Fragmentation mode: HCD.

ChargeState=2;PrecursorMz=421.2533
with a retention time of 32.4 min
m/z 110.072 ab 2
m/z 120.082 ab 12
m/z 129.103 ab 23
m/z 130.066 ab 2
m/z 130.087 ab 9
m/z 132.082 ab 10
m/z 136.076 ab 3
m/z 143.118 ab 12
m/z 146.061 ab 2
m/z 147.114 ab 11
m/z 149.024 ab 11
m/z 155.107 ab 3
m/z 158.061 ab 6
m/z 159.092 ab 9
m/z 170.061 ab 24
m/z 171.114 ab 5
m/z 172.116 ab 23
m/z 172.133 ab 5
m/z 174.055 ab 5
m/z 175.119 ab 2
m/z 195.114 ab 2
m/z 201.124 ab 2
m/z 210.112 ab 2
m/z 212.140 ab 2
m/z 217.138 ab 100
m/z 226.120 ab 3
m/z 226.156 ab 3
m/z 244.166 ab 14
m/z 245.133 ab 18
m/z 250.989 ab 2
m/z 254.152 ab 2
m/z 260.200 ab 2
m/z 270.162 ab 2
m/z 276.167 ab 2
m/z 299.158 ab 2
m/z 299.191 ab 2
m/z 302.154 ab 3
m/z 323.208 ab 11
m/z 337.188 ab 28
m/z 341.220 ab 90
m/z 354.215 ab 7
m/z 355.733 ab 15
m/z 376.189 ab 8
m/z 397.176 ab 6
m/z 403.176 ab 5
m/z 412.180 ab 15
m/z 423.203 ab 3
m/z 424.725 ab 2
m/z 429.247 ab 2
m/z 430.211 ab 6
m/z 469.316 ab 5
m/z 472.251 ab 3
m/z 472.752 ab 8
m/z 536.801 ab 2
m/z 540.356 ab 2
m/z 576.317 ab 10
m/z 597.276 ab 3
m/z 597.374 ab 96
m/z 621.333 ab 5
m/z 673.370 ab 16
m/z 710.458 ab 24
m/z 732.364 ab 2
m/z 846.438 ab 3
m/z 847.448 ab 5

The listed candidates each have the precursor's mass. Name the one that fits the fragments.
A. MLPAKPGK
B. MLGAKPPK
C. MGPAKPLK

B, namely MLGAKPPK.

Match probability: 99%
Assigned peaks: 129.103 -> y1-18; 130.087 -> y1-17; 143.118 -> int. LG-28; 147.114 -> y1; 171.114 -> int. LG; 195.114 -> int. PP; 217.138 -> a2; 226.156 -> y2-18; 244.166 -> y2; 245.133 -> b2; 299.191 -> y6^2; 302.154 -> b3; 323.208 -> y3-18; 341.220 -> y3; 354.215 -> int. GAKP; 355.733 -> y7^2; 469.316 -> y4; 540.356 -> y5; 597.374 -> y6; 710.458 -> y7